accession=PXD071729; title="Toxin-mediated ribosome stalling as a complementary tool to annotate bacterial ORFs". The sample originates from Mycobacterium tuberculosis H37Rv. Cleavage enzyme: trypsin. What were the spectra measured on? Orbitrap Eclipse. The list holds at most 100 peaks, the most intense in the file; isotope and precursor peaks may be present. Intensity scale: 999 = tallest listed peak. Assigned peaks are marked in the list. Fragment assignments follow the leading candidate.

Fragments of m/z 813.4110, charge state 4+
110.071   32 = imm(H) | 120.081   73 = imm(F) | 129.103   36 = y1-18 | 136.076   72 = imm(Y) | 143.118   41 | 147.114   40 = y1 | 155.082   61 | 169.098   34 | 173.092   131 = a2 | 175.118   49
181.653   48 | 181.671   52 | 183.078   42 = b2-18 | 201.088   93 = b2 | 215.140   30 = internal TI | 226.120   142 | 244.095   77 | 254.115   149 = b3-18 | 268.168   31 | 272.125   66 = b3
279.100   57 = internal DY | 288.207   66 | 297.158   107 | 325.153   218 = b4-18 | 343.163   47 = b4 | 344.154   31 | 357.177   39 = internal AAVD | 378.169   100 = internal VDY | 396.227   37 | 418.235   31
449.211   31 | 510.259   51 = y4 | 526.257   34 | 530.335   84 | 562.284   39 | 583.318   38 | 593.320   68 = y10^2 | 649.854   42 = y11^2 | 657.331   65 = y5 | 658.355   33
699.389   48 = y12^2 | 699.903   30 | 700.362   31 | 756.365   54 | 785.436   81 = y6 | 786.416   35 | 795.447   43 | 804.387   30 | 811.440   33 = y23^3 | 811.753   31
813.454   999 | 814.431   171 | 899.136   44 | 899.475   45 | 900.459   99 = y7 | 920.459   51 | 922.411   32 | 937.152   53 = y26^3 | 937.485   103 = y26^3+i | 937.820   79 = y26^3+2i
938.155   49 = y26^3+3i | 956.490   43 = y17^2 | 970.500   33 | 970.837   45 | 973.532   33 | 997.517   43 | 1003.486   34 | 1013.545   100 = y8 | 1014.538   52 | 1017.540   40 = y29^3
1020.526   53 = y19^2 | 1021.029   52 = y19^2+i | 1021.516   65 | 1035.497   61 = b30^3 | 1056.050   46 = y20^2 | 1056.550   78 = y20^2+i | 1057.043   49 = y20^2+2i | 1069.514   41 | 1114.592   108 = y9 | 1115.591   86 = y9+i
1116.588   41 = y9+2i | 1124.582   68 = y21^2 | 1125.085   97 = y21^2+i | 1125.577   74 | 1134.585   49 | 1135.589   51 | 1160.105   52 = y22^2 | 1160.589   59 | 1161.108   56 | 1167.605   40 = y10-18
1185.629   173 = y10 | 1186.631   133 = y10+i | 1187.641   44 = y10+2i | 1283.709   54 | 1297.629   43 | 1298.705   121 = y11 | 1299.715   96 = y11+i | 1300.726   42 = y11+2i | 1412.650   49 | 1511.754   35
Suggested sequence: EAAAVDYVLAHAGAGNIDDVLATIDKFAYEK (confident)
PTMs: none; Theoretical neutral mass: 3249.6194 Da; Mass error: -1.4 ppm; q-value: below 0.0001; Protein's organism: Mycobacterium tuberculosis